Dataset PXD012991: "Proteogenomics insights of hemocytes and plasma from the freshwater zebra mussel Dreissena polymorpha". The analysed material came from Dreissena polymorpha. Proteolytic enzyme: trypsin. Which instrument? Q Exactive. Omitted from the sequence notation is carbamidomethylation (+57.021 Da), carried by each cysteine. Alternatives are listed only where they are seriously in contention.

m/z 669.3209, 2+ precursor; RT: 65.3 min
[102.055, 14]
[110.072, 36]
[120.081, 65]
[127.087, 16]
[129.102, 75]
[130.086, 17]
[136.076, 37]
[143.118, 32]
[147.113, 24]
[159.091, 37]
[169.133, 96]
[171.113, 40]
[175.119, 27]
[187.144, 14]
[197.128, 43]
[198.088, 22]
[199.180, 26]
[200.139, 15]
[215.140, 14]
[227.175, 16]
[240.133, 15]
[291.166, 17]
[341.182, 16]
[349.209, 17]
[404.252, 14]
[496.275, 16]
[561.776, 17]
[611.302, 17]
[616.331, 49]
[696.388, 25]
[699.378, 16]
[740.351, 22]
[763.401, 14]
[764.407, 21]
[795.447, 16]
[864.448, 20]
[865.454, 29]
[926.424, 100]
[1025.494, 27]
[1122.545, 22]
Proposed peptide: GSAPVWEDFTTK (confident)
Modified residues: none
Chemical formula: C61H88N14O20
Mass error: -2.0 ppm
Share of listed intensity explained: 43%
Cleavages seen: 8 of 11
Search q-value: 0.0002
Neutral mass: 1336.627 Da
Fragment ions:
  102.055 Imm-E
  120.081 Imm-F
  129.102 y1-H2O
  130.086 y1-NH3
  147.113 y1
  159.091 Imm-W
  198.088 b3-H2O
  349.209 y3
  496.275 y4
  561.776 y9²⁺
  611.302 y5
  740.351 y6
  926.424 y7
  1025.494 y8
  1122.545 y9
Looks chimeric with: VASTITFPDISGK (2+, m/z 668.36): b2 171.113, y3 291.166, y4 404.252, y6 616.331, y7 763.401, y8 864.448